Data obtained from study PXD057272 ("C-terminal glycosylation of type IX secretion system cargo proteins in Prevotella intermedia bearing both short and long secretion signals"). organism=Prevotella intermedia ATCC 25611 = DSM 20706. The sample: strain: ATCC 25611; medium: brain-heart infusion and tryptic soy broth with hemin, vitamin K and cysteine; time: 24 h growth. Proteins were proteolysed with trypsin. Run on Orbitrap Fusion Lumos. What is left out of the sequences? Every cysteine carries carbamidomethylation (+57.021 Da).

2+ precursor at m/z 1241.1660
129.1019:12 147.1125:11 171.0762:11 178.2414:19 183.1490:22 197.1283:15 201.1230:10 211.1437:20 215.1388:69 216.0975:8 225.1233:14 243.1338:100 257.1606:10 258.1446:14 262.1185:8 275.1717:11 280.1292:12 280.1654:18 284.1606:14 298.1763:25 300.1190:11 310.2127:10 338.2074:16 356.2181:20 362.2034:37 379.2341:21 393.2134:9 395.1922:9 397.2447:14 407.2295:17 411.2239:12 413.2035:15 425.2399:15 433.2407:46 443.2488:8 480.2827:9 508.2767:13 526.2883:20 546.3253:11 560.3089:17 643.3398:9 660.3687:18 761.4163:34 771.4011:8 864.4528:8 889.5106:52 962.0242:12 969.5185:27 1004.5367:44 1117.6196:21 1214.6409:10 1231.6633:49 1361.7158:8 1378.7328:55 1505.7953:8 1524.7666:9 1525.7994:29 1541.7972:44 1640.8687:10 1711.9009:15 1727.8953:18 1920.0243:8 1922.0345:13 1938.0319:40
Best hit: no peptide assigned
Measured neutral mass: 2480.317 Da